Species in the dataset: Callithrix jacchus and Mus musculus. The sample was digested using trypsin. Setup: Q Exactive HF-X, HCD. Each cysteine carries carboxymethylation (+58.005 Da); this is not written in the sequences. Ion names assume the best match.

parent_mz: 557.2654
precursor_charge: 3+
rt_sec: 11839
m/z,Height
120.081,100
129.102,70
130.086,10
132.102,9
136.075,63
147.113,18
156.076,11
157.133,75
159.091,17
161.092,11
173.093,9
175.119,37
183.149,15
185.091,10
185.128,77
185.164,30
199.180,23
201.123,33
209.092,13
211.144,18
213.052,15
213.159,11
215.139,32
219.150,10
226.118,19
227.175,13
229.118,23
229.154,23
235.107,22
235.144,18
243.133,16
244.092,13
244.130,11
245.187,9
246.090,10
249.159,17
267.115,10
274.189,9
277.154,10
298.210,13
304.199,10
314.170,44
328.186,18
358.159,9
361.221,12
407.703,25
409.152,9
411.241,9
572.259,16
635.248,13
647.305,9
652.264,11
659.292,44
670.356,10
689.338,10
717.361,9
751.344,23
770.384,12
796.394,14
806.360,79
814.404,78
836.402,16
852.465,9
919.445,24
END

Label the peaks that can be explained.
y1 at 175.119; y2 at 274.189; y3 at 411.241; y4 at 572.259; y5 at 659.292; y6 at 806.360; y7 at 919.445; b2 at 244.130; b6 at 751.344; b2-18 at 226.118; b5-17 at 635.248; int(YMN) at 409.152; F immonium at 120.081; Y immonium at 136.075

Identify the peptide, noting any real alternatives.
#1 DKYMNVLFSCHVR [very strong]

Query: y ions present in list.
y1, y2, y3, y4, y5, y6 and y7.

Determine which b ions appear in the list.
b2 and b6.

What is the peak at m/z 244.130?
m/z 244.130 is due to b2, that is, the first 2 residues (DK), charge 1+.